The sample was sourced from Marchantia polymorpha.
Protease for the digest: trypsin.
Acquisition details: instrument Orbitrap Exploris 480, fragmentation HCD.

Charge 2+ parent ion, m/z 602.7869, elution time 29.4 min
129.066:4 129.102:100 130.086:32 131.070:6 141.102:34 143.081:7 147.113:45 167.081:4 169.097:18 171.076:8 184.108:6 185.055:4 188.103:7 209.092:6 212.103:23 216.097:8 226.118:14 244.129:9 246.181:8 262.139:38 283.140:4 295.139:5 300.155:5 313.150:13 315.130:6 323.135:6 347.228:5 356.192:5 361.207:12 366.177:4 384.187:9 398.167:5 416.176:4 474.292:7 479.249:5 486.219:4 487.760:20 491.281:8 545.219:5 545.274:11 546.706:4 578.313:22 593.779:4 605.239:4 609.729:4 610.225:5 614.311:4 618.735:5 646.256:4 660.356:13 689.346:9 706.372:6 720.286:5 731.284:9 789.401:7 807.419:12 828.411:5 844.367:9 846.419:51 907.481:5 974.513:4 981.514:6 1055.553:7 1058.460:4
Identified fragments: [(147.113, "y(1) +K"), (262.139, "y(2) +D"), (361.207, "y(3) +V"), (474.292, "y(4) +L"), (660.356, "y(6) +GE"), (789.401, "y(7) +E"), (846.419, "y(8) +G"), (974.513, "y(9) +K"), (487.760, "y(9)++"), (545.274, "y(10)++ +D"), (416.176, "b(4)"), (545.219, "b(5) +E"), (731.284, "b(7) +GE"), (844.367, "b(8) +L"), (1058.460, "b(10) +VD"), (129.102, "y(1)-H2O"), (130.086, "y(1)-NH3"), (244.129, "y(2)-H2O"), (828.411, "y(8)-H2O"), (479.249, "y(9)-NH3++"), (398.167, "b(4)-H2O"), (593.779, "prec-H2O++"), (300.155, "internal GEL")]
Proposed peptides:
1) DDKGEGELVDK, 0.99
Precursor error: -2.2 ppm
Bonds covered: 9 of 10
Source protein: 6-phosphogluconate dehydrogenase, decarboxylating (Mp_6g16320, A0AAF6BSN3)
Species: Marchantia polymorpha
Observed mass: 1203.559 Da
Order not shown by the fragments: G6-E7